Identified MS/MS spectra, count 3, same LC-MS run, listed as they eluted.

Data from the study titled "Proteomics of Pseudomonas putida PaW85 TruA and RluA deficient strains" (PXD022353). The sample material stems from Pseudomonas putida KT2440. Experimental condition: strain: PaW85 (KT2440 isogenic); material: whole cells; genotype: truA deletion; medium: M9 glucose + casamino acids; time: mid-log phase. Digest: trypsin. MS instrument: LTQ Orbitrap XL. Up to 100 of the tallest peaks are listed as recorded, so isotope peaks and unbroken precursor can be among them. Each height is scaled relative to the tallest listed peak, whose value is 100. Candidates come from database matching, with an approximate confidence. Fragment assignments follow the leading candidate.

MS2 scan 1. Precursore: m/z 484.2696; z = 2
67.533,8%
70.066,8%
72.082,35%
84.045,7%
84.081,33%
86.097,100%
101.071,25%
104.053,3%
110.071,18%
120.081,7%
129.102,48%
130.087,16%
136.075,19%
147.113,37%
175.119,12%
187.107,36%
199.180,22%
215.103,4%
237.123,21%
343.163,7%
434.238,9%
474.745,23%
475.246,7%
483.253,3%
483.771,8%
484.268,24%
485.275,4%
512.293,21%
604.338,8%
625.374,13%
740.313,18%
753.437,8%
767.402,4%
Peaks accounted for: 72.082 = immonium V; 84.045 = immonium Q-NH3; 86.097 = immonium L/I; 101.071 = immonium Q; 110.071 = immonium H; 175.119 = y1+; 187.107 = a2+; 215.103 = b2+; 343.163 = b3+; 484.268 = precursor++; 512.293 = y4+; 625.374 = y5+; 753.437 = y6+
What it could be:
#1 DVQIHVTR (high)
Precursor error: -0.0 ppm | Neutral mass: 966.525 Da | Stretches of unproven order: D1-V2, H5-T7

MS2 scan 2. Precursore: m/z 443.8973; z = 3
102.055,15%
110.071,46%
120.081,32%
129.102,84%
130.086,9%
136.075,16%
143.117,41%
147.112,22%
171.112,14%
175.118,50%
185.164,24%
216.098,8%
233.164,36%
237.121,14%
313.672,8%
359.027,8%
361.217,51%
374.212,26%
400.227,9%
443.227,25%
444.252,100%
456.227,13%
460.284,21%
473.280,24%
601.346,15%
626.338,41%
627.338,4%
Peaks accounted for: 102.055 = immonium E; 143.117 = a2+; 171.112 = b2+; 175.118 = y1+; 374.212 = y3+; 473.280 = y4+; 601.346 = y5+
What it could be:
#1 AVNTDVEQVQAR (fairly high)
Precursor error: +1.2 ppm | Neutral mass: 1328.670 Da | Stretches of unproven order: A1-V2, N3-E7, Q10-A11

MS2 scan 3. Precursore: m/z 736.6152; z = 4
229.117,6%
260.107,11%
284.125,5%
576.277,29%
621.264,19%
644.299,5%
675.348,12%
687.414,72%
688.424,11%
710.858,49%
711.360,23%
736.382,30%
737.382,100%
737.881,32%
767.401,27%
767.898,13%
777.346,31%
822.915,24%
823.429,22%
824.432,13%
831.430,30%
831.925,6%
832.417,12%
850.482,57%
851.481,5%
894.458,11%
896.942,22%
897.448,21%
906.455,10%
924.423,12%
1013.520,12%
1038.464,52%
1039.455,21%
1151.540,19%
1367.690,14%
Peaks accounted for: 260.107 = int. MQ; 576.277 = b10++; 621.264 = b5+; 675.348 = y12++; 710.858 = y13++; 711.360 = y13++ iso1; 767.401 = y14++; 767.898 = y14++ iso1; 777.346 = b7+; 822.915 = y15-NH3++; 831.430 = y15++; 831.925 = y15++ iso1; 896.942 = y16++; 897.448 = y16++ iso1; 924.423 = b8+; 1038.464 = b9+; 1151.540 = b10+
What it could be:
#1 ERGYDVGFNLMQIANC(cam)SESEIKALAK (fairly high)
Precursor error: +1.7 ppm | Neutral mass: 2942.432 Da | Stretches of unproven order: E1-D5, V6-G7, N15-K26